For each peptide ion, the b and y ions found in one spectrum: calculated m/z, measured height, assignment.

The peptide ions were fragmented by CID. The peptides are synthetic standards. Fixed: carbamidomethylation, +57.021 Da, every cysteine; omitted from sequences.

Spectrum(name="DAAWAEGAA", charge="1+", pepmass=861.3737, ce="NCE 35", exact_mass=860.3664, data=[(418.193,0.030,"y5"),(444.188,0.030,"b4"),(515.225,0.080,"b5"),(604.273,0.050,"y6"),(644.267,0.150,"b6"),(675.310,0.020,"y7"),(701.289,0.110,"b7"),(772.326,1.000,"b8")])

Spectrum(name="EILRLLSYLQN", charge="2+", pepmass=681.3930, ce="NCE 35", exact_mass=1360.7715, data=[(243.134,0.110,"b2"),(261.119,0.150,"y2"),(356.218,0.020,"b3"),(374.203,0.390,"y3"),(494.795,0.070,"b8++"),(503.788,0.010,"y8++"),(512.319,0.060,"b4"),(537.267,0.370,"y4"),(551.337,0.260,"b9++"),(560.330,0.060,"y9++"),(615.366,0.640,"b10++"),(616.872,0.070,"y10++"),(624.299,0.630,"y5"),(625.403,0.290,"b5"),(737.383,0.060,"y6"),(738.487,0.880,"b6"),(825.519,0.410,"b7"),(850.467,0.050,"y7"),(988.583,1.000,"b8"),(1006.568,0.040,"y8"),(1101.667,0.500,"b9"),(1119.652,0.030,"y9"),(1229.725,0.100,"b10")])

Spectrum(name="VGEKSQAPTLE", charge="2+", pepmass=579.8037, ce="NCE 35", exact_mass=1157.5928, data=[(261.145,0.120,"y2"),(286.140,0.030,"b3"),(315.166,0.010,"b6++"),(362.192,0.020,"y3"),(399.211,0.030,"b8++"),(414.235,0.050,"b4"),(449.735,0.080,"b9++"),(459.245,0.920,"y4"),(501.267,0.070,"b5"),(506.277,0.400,"b10++"),(530.282,0.400,"y5"),(629.325,0.230,"b6"),(658.341,0.020,"y6"),(700.362,1.000,"b7"),(745.373,0.060,"y7"),(797.415,0.050,"b8"),(873.468,0.050,"y8"),(898.463,0.220,"b9"),(1002.510,0.020,"y9"),(1011.547,0.130,"b10"),(1059.532,0.030,"y10")])

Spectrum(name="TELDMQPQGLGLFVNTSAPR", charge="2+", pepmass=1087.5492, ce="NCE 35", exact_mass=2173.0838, data=[(430.241,0.020,"y4"),(459.209,0.030,"b4"),(531.289,0.020,"y5"),(587.833,0.020,"y11++"),(590.249,0.050,"b5"),(645.331,0.150,"y6"),(718.308,0.120,"b6"),(728.899,0.040,"y14++"),(744.400,0.110,"y7"),(792.928,0.020,"y15++"),(858.448,0.020,"y16++"),(891.468,0.180,"y8"),(915.962,0.010,"y17++"),(943.419,0.040,"b8"),(972.504,0.050,"y18++"),(1000.440,0.040,"b9"),(1004.552,0.040,"y9"),(1061.574,0.350,"y10"),(1113.525,0.130,"b10"),(1170.546,0.030,"b11"),(1174.658,0.050,"y11"),(1231.679,0.120,"y12"),(1283.630,0.070,"b12"),(1359.738,0.030,"y13"),(1430.698,0.040,"b13"),(1456.791,1.000,"y14"),(1529.767,0.120,"b14"),(1584.849,0.070,"y15"),(1643.810,0.020,"b15"),(1715.890,0.020,"y16"),(1744.857,0.010,"b16"),(1831.890,0.020,"b17"),(1902.927,0.080,"b18")])

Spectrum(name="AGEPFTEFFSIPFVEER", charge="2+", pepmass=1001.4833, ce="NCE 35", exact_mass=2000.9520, data=[(355.161,0.010,"b4"),(433.204,0.040,"y3"),(502.230,0.010,"b5"),(532.273,0.020,"y4"),(603.277,0.020,"b6"),(635.827,0.020,"y10++"),(679.341,0.030,"y5"),(732.320,0.080,"b7"),(776.394,1.000,"y6"),(872.933,0.150,"y14++"),(879.388,0.110,"b8"),(889.478,0.140,"y7"),(937.454,0.030,"y15++"),(976.510,0.230,"y8"),(1026.457,0.150,"b9"),(1113.489,0.080,"b10"),(1123.578,0.160,"y9"),(1226.573,0.230,"b11"),(1270.647,0.180,"y10"),(1399.689,0.040,"y11"),(1470.694,0.020,"b13"),(1500.737,0.050,"y12"),(1569.762,0.020,"b14")])

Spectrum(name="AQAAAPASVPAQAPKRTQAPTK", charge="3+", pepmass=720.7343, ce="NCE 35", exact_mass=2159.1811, data=[(271.140,0.034,"b3"),(342.177,0.034,"b4"),(413.214,0.121,"b5"),(697.399,0.052,"y13++"),(746.933,0.034,"y14++"),(790.449,0.052,"y15++"),(825.968,0.017,"y16++"),(874.494,1.000,"y17++"),(910.013,0.379,"y18++"),(945.531,0.328,"y19++"),(981.050,0.638,"y20++")])

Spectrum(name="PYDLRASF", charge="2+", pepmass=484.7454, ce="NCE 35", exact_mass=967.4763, data=[(166.086,0.220,"y1"),(253.118,0.040,"y2"),(261.123,0.200,"b2"),(323.171,0.020,"b5++"),(324.155,0.010,"y3"),(358.690,0.030,"b6++"),(376.150,0.190,"b3"),(402.206,0.420,"b7++"),(436.219,0.020,"y7++"),(480.257,0.050,"y4"),(593.341,0.240,"y5"),(645.336,0.060,"b5"),(708.367,1.000,"y6"),(716.373,0.050,"b6"),(803.405,0.250,"b7"),(871.431,0.300,"y7")])

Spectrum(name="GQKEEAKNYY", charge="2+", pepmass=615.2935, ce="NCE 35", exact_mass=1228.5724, data=[(182.081,0.020,"y1"),(186.087,0.050,"b2"),(314.182,0.080,"b3"),(345.145,0.250,"y2"),(386.203,0.060,"b7++"),(443.225,0.210,"b4"),(458.706,0.050,"y7++"),(459.187,0.070,"y3"),(522.753,0.580,"y8++"),(524.757,1.000,"b9++"),(572.267,0.260,"b5"),(587.282,0.170,"y4"),(643.305,0.190,"b6"),(658.320,0.250,"y5"),(771.400,0.310,"b7"),(787.362,0.190,"y6"),(885.442,0.120,"b8"),(916.405,0.340,"y7"),(1044.500,0.180,"y8"),(1048.506,0.060,"b9")])

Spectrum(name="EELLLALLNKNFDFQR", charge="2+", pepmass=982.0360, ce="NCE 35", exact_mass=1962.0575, data=[(372.177,0.090,"b3"),(450.246,0.380,"y3"),(485.261,0.070,"b4"),(565.273,0.090,"y4"),(591.307,0.010,"y9++"),(598.345,0.050,"b5"),(647.849,0.040,"y10++"),(669.382,0.260,"b6"),(683.367,0.080,"y11++"),(712.341,0.170,"y5"),(739.909,0.140,"y12++"),(782.466,0.240,"b7"),(796.451,0.120,"y13++"),(826.384,0.560,"y6"),(852.993,0.240,"y14++"),(894.980,0.020,"b15++"),(895.550,0.100,"b8"),(917.515,0.080,"y15++"),(954.479,0.330,"y7"),(1009.593,0.030,"b9"),(1068.522,1.000,"y8"),(1137.688,0.030,"b10"),(1181.606,0.980,"y9"),(1251.731,0.050,"b11"),(1294.690,0.750,"y10"),(1365.727,0.800,"y11"),(1398.799,0.060,"b12"),(1478.811,0.290,"y12"),(1513.826,0.420,"b13"),(1591.896,0.040,"y13"),(1660.895,0.020,"b14"),(1788.953,0.030,"b15")])

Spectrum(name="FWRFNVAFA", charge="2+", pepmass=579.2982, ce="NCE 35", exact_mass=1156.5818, data=[(237.123,0.208,"y2"),(308.160,0.042,"y3"),(334.155,0.028,"b2"),(407.229,0.042,"y4"),(425.722,0.028,"b6++"),(461.240,0.208,"b7++"),(490.256,0.083,"b3"),(505.764,0.097,"y8++"),(521.272,0.319,"y5"),(534.774,1.000,"b8++"),(637.325,0.028,"b4"),(668.340,0.028,"y6"),(751.367,0.083,"b5"),(824.441,0.056,"y7"),(850.436,0.222,"b6"),(921.473,0.639,"b7"),(1010.521,0.014,"y8")])

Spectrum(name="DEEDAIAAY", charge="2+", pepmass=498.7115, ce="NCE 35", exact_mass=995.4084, data=[(182.081,0.300,"y1"),(245.077,0.070,"b2"),(253.118,0.040,"y2"),(324.155,0.080,"y3"),(374.119,0.020,"b3"),(437.239,0.020,"y4"),(489.146,1.000,"b4"),(508.277,0.240,"y5"),(560.183,0.030,"b5"),(623.304,0.150,"y6"),(673.268,0.130,"b6"),(752.346,0.050,"y7"),(815.342,0.150,"b8")])